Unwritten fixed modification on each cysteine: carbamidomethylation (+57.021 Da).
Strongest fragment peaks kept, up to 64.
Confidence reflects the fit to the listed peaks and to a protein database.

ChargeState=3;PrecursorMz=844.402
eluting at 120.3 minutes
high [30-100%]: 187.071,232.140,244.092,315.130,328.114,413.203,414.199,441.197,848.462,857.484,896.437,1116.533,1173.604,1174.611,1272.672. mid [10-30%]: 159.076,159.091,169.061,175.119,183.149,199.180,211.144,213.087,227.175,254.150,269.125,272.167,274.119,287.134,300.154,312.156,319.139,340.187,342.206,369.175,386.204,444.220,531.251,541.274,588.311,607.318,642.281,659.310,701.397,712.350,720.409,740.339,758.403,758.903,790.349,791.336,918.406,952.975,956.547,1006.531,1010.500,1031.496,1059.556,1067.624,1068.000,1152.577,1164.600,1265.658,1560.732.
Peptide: EGIPDDIPLELGTQLQMQSPDGR + a sodium ion in place of a proton (+21.982 Da) (site open) (prob. 90%)
From protein: Peptidyl-prolyl cis-trans isomerase (SPOA0438, Q5LKE3); Protein positions: 83-105; Species: Ruegeria pomeroyi; Measured neutral mass: 2530.184 Da
Annotated peaks:
896.437  y16(2+)
328.114  internal-PDD
232.140  y2
1116.533  y20(2+)
187.071  b2
441.197  internal-IPDD
790.349  y7
531.251  y5
444.220  y4
1010.500  y18(2+)
918.406  y8
175.119  y1
952.975  y17(2+)
659.310  y6
712.350  a7
1031.496  y9
287.134  internal-GTQ
300.154  b3
159.076  a2
169.061  b2-H2O
269.125  internal-GTQ-H2O
1068.000  y19(2+)
740.339  b7
642.281  y6-NH3

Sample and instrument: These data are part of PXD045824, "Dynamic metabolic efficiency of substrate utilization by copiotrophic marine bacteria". The study covers Alteromonas macleodii and Ruegeria pomeroyi DSS-3. Conditions of this sample: strain: DSS-3; material: cells; medium: glucose + acetate. Enzyme used for proteolysis: trypsin. Acquisition was done on Orbitrap Fusion.